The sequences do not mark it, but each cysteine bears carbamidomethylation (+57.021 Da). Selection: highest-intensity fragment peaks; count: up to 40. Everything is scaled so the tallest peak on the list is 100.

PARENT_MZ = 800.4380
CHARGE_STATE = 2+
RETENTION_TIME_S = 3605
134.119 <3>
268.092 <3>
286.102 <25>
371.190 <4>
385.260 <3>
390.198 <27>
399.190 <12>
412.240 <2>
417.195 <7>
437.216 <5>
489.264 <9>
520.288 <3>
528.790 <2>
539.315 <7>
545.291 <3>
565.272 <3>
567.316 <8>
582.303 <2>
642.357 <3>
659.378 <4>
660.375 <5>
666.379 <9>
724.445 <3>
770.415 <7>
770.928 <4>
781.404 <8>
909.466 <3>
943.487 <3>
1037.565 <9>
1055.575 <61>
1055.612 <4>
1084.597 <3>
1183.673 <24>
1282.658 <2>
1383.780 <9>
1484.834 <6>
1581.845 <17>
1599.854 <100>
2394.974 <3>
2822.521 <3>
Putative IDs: {"DTSLKPGEIGIVDGAK": "99%"}
PTMs: none; Formula: C69H118N18O25; Calculated monoisotopic mass: 1598.8516 Da; Source protein: Sulfide:quinone oxidoreductase, mitochondrial (hmt2, O94284); Position in protein: 63-78; Species: Schizosaccharomyces pombe; Precursor neutral mass: 1598.861 Da; Residues whose order the peaks leave open: S3-L4, G7-I9, G10-I11, D13-K16
Interpreted peaks: 390.20 = y4+ | 489.26 = y5+ | 659.38 = y7+ | 1055.58 = y11+ | 1183.67 = y12+ | 1383.78 = y14+ | 1484.83 = y15+ | 417.20 = b4+ | 545.29 = b5+ | 642.36 = b6+ | 1037.57 = y11-H2O+ | 286.10 = b3-H2O+ | 399.19 = b4-H2O+ | 1599.85 = precursor+ | 567.32 = int. PGEIGI

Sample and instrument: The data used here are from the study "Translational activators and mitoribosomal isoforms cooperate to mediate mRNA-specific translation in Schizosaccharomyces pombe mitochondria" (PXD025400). This sample is of Schizosaccharomyces pombe 927 origin. Experimental condition: material: mitochondria; extract: anti-cMyc immunoprecipitate. The protease used was trypsin. The instrument used was timsTOF Pro.